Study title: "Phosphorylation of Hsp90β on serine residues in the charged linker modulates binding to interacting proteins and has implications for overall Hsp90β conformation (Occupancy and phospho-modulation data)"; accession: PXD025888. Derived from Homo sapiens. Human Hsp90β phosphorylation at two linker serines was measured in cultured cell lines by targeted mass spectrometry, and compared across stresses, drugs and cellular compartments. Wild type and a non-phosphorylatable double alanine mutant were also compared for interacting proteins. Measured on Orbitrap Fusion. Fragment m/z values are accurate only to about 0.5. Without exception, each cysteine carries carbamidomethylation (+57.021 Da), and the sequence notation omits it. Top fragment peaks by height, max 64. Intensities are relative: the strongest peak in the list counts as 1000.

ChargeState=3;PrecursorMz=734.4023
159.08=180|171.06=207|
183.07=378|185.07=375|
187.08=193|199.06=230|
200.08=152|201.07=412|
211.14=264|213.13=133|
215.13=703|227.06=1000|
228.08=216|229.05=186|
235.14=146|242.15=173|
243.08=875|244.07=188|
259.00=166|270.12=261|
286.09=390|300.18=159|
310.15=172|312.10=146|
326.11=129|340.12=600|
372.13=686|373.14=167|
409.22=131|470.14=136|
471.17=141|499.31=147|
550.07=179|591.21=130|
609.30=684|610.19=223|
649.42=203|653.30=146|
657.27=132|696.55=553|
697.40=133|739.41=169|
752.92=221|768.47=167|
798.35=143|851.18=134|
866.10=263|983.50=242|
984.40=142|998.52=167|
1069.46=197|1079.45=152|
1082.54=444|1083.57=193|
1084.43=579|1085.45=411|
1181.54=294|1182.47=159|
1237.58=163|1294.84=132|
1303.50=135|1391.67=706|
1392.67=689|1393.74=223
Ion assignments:
mz,ion
739.41,y6
983.50,y8 +ED
1082.54,y9 +V
1181.54,y10 +V
591.21,y10++
1391.67,y12 +PL
696.55,y12++
752.92,y13++ +L
866.10,y15++ +PE
243.08,b2 +IE
372.13,b3 +E
471.17,b4 +V
300.18,y2-H2O
215.13,a2
373.14,b3 13C
984.40,y8 13C
1083.57,y9 13C
1182.47,y10 13C
1392.67,y12 13C
Matches:
* IEEVPELPLVVEDK(+8.01)VEGYK(+8.01) - confident
Calculated monoisotopic mass: 2200.1850 Da
Mass error: +0.0 ppm
Cleavages seen: 9 of 18
Protein's organism: Homo sapiens
Measured neutral mass: 2200.185 Da